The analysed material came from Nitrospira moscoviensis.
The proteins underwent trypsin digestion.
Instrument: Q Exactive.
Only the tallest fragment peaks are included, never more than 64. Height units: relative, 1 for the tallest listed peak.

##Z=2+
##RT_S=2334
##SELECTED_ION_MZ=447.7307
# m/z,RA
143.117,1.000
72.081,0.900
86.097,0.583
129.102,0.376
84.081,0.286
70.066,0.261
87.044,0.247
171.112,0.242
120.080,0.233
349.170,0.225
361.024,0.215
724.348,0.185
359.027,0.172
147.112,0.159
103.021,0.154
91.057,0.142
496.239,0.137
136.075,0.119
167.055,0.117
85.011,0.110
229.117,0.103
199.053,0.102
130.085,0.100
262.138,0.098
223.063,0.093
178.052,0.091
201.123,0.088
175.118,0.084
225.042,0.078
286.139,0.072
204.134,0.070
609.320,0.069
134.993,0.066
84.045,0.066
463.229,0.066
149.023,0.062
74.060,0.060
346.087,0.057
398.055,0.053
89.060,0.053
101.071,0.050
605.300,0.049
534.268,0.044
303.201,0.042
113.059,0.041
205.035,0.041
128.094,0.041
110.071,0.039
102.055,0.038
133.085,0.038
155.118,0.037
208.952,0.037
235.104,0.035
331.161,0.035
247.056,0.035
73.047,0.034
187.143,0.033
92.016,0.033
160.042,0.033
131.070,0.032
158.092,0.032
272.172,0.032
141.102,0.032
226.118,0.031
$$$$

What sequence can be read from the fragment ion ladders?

With a charge of 2+, the precursor at m/z 447.7307 amounts to 893.447 Da as a neutral molecule.

y-ion series, C-terminus onward, starting at 19.018 (water plus a proton):
y1 147.112: +128.094 = K
y2 262.138: +115.026 = D
y3 349.170: +87.032 = S
y4 496.239: +147.069 = F
y5 609.320: +113.081 = L/I
y6 724.348: +115.028 = D
Between the last y ion and the whole peptide (MH+): 170.11 = possibly A + V, or G + L/I (order not shown)

b series, N-terminal residue first, counted from a proton (1.007):
b2 171.112: +170.105 = possibly A + V, or G + L/I (order not shown)
b3 286.139: +115.027 = D

Putting the steps together: [170.105 Da]DLFSDK. This is not a full sequence. L = Leu or Ile.

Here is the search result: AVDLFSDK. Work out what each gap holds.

- AV: calculated 170.106, observed 170.105
The whole peptide comes to 893.449 Da, against 893.447 measured.

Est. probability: 99%
Assigned peaks:
72.081 → Imm-V
84.081 → Imm-K-NH3
86.097 → Imm-L/I
120.080 → Imm-F
129.102 → y1-H2O
130.085 → y1-NH3
143.117 → a2
147.112 → y1
171.112 → b2
201.123 → int DL-CO
229.117 → int DL
235.104 → int FS
262.138 → y2
286.139 → b3
331.161 → y3-H2O
349.170 → y3
496.239 → y4
609.320 → y5
724.348 → y6